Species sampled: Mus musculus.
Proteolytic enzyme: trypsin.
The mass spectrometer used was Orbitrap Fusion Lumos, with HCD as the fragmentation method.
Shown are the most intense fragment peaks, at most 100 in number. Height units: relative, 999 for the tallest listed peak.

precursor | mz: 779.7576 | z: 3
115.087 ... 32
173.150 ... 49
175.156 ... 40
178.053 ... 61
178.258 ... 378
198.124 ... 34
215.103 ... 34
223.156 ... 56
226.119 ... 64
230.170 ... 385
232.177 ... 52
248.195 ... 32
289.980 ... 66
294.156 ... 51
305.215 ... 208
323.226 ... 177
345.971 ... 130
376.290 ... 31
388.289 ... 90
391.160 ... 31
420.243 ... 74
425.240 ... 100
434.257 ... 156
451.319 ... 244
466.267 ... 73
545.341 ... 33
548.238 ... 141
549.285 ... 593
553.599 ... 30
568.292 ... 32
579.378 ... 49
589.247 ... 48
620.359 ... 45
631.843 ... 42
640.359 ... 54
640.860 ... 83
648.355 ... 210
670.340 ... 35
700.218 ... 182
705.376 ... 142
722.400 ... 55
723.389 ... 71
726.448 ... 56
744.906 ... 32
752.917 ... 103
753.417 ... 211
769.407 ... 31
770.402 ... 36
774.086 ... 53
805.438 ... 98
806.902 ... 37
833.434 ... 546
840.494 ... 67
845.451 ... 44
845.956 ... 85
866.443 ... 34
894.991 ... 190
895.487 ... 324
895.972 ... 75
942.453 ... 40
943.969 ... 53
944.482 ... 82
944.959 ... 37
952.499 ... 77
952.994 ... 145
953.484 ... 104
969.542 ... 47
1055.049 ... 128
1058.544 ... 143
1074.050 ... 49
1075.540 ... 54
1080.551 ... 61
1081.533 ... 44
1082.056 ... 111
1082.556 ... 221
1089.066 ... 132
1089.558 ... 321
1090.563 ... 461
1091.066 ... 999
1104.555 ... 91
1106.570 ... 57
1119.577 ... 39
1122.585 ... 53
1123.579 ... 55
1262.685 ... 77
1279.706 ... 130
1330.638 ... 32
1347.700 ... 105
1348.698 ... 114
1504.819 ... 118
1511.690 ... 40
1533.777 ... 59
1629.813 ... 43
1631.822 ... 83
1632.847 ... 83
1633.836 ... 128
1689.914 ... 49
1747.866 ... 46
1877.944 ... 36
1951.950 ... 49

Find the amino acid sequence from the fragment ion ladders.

The precursor is at m/z 779.7576, its charge is 3+, and its neutral mass is 2336.251 Da.

y ladder (C-terminus first), start = water + proton (19.018):
y1 451.319: +432.301 = K(+304.21)
y2 579.378: +128.059 = Q
y3 726.448: +147.070 = F
y4 840.494: +114.046 = N
y5 969.542: +129.048 = E
y(n) 1279.706: +310.164 = an unassigned stretch
y(n) 1504.819: +225.113 = a gap that fits P + Q (order open)
y(n) 1689.914: +185.095 = a gap that fits A + N, or G + Q (order open)
Gap from the last y ion to MH+: 647.34 = an unassigned stretch

b ladder, starting at 1.007 for a proton, read from the N-terminus:
b1 434.257: +433.250 = E with the terminal +304.21
b2 549.285: +115.028 = D
b3 648.355: +99.070 = V
b4 705.376: +57.021 = G
b5 833.434: +128.058 = Q
b7 1058.544: +225.110 = a gap that fits P + Q (order open)

The steps fix (tmtpro)-EDVGQ[225.110 Da][310.164 Da]ENFQK(tmtpro), where a mass stands for residues that they leave open.

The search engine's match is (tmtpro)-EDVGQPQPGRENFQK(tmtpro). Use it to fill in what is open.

PQ accounts for the 225.110 gap (calc. 225.111).
PGR accounts for the 310.164 gap (calc. 310.175).
Calculated mass 2336.237 Da; observed 2336.251 Da.

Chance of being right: 0.99
Assigned peaks:
305.215: cleaved tag
391.160: int. ENF
434.257: b1
451.319: y1
549.285: b2
579.378: y2
620.359: a3
631.843: y8-NH3++
640.359: y8++
640.860: y8++ M+1
648.355: b3
705.376: b4
726.448: y3
752.917: y10++
774.086: precursor-NH3+++
805.438: a5
833.434: b5
840.494: y4
845.451: y12++
845.956: y12++ M+1
894.991: y13++
895.487: y13++ M+1
943.969: b14++
952.499: y14++
952.994: y14++ M+1
969.542: y5
1058.544: b7
1262.685: y8-NH3
1279.706: y8
1504.819: y10
1689.914: y12